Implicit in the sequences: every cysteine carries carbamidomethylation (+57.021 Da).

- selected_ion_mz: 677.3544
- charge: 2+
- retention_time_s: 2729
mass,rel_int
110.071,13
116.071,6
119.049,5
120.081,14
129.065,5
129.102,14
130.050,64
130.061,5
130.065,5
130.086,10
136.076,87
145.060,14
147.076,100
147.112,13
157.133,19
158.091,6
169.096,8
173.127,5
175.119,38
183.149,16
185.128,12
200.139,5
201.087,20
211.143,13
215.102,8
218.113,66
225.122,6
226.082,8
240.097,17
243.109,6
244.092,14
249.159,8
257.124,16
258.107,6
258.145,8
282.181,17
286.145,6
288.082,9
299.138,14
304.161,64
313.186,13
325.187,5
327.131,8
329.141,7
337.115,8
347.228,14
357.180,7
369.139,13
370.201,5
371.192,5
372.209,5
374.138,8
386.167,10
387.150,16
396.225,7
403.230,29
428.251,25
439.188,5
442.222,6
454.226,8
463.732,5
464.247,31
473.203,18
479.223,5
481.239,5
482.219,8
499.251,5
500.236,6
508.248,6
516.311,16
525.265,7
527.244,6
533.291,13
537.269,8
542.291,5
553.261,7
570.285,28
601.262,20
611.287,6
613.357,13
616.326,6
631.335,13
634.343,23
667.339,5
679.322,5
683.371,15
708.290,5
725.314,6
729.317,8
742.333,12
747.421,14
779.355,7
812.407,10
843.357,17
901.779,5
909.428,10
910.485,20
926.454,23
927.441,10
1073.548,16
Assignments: 147.08 y1 +Q; 218.11 y2 +A; 428.25 y4 +PL; 542.29 y5 +N; 185.13 b2 +AI; 313.19 b3 +Q; 570.29 b5 +QE; 683.37 b6 +I; 812.41 b7 +E; 926.45 b8 +N; 129.07 y1-H2O; 130.05 y1-NH3; 201.09 y2-NH3; 525.27 y5-NH3; 553.26 b5-NH3; 909.43 b8-NH3; 157.13 a2; 282.18 PLA internal; 325.19 NPL internal; 371.19 QEI internal; 386.17 QQE internal; 396.23 NPLA internal; 454.23 IENP internal; 499.25 IQQE internal; 500.24 QEIE internal
Matches:
* AIQQEIENPLAQ 99%
PTMs: none | Molecular formula: C58H96N16O21 | Calculated mass: 1352.6936 Da | Share of listed intensity explained: 35% | Backbone bonds with an ion: 8 of 11 | Precursor neutral mass: 1352.694 Da | Residues whose order the peaks leave open: A1-I2, Q4-E5, P9-L10

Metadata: Proteolysis: trypsin. Instrument and fragmentation method: Q Exactive, HCD.